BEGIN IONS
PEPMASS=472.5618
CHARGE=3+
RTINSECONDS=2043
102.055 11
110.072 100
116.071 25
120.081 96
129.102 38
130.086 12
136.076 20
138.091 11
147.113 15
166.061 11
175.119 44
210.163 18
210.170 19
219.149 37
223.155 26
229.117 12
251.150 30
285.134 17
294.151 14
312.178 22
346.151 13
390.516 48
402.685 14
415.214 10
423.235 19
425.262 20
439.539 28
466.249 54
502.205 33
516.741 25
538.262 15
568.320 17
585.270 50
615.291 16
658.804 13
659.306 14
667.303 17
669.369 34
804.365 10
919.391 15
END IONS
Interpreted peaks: y_1 (175.119) | y_3 (423.235) | y_4 (538.262) | y_5 (667.303) | y_6 (804.365) | y_6 2+ (402.685) | y_7 (919.391) | y_8 2+ (516.741) | y_9 2+ (585.270) | y_9 3+ (390.516) | y_10 2+ (658.804) | y_10 3+ (439.539) | a_2 (219.149) | int. HL-CO (223.155) | int. LD (229.117) | int. HL (251.150) | int. FH (285.134) | imm. E (102.055) | imm. H (110.072) | imm. F (120.081) | y_10 2+ iso1 (659.306)
Best candidate: VFHLDHEDFTR [0.99]
Theoretical neutral mass: 1414.6630 Da | Mass error: +0.4 ppm | Intensity explained: 61% | Backbone bonds with an ion: 9 of 10 | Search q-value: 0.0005 | From protein: Uncharacterized protein YwfO (ywfO, P39651) | Taxon: Bacillus subtilis

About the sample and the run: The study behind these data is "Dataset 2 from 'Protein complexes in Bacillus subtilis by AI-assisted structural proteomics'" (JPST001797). Source species: Bacillus subtilis subsp. subtilis str. 168. Experimental condition: strain: 168; material: cell debris (insoluble fraction); treatment: in-cell crosslinking with DSSO; fraction: SCX 14. The protein sample was treated with trypsin for digestion. Data were collected on Q Exactive HF.